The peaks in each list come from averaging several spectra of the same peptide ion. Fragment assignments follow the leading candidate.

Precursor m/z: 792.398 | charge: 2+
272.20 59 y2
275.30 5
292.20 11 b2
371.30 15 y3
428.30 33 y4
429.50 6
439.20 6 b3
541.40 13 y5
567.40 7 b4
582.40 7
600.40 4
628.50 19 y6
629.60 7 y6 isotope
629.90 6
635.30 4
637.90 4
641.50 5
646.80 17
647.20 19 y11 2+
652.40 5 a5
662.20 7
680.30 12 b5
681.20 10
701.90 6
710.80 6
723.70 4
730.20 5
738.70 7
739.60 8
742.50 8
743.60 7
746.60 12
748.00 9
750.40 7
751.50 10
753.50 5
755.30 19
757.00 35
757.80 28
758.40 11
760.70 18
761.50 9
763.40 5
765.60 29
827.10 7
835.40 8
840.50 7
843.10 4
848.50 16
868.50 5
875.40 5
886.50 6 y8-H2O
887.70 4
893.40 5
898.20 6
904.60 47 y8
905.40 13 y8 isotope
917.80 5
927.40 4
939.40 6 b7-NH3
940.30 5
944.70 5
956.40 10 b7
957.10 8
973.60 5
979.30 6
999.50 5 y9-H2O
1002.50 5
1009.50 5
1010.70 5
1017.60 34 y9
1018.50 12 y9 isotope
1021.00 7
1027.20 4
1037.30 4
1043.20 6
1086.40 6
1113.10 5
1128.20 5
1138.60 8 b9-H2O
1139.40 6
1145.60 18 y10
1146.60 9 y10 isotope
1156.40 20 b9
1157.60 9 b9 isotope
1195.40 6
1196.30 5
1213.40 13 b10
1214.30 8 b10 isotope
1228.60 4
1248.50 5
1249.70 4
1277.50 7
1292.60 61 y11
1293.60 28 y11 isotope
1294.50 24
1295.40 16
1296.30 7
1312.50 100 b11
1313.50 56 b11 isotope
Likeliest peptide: YQFQIM(ox)ESLGVPR, probability 99%
Chemical formula: C71H110N18O21S
Calculated mass: 1582.7814 Da
Backbone bonds with an ion: 9 of 12
Order not shown by the fragments: Y1-Q2, M6-E7, P12-R13

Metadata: In terms of species, the sample is from Schizosaccharomyces pombe. The data were collected using CID fragmentation. Fragment tolerance: 0.5 m/z.